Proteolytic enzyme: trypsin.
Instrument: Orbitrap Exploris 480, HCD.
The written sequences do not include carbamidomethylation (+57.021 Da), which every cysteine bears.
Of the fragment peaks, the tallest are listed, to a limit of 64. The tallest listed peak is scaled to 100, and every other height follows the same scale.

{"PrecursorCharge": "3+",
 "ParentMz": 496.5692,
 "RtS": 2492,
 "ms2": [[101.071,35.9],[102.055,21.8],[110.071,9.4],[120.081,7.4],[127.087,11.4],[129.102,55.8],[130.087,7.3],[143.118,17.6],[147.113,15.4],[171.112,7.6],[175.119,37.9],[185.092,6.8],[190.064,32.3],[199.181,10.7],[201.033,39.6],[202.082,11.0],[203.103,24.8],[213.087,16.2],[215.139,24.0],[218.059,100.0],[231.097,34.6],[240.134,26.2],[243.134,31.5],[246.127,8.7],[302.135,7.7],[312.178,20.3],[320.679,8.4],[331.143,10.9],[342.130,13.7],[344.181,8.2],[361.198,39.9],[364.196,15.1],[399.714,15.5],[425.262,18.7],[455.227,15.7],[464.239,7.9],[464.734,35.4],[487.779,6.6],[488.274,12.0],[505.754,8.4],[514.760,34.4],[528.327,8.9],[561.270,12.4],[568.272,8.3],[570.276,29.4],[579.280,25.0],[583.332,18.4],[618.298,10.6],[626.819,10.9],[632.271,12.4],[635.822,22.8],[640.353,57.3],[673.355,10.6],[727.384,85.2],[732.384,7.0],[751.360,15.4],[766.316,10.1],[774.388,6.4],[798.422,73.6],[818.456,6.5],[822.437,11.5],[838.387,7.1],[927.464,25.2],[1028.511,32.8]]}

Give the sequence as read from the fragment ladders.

The precursor at m/z 496.5692, charge 3+, has a neutral mass of 1486.686 Da.

y ladder, starting at 19.018 for water plus a proton, read from the C-terminus:
y1 175.119: +156.101 = R
y2 312.178: +137.059 = H
y3 425.262: +113.084 = L/I
y5 583.332: +158.070 = a gap consistent with A + S, or G + T
y6 640.353: +57.021 = G
y7 727.384: +87.031 = S
y8 798.422: +71.038 = A
y9 927.464: +129.042 = E
y10 1028.511: +101.047 = T
Interval from the last y ion to the full peptide (MH+): 459.18 = a gap that this step does not resolve

The b series is read from the N-terminus and starts from a proton (1.007):
b2 218.059: +217.052 = a gap consistent with C(+57.02) + G
b3 331.143: +113.084 = L/I

From b 331.143, y 1028.511 and the neutral mass: 129.05 = E

The steps fix [gap 217.052]LETEASG[gap 158.070]LHR, where a mass stands for residues that they leave open. Each L may be isoleucine.

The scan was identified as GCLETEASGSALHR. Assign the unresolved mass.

Gap 217.052 -> GC[Carbamidomethyl] (217.052)
Gap 158.070 -> SA (158.069)
The peptide's calculated mass is 1486.683 Da.

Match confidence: 0.99
Labelled peaks:
102.055  E immonium
110.071  H immonium
175.119  y1
190.064  a2
203.103  int. ET-CO
213.087  int. ET-H2O
215.139  int. LE-CO
218.059  b2
231.097  int. ET
243.134  int. LE
302.135  int. TEA
312.178  y2
320.679  y6^2
331.143  b3
344.181  int. LET
364.196  y7^2
399.714  y8^2
425.262  y3
455.227  y9-H2O^2
464.239  y9^2
505.754  y10-H2O^2
514.760  y10^2
570.276  y11-H2O^2
579.280  y11^2
583.332  y5
626.819  y12-H2O^2
635.822  y12^2
640.353  y6
727.384  y7
798.422  y8
927.464  y9
1028.511  y10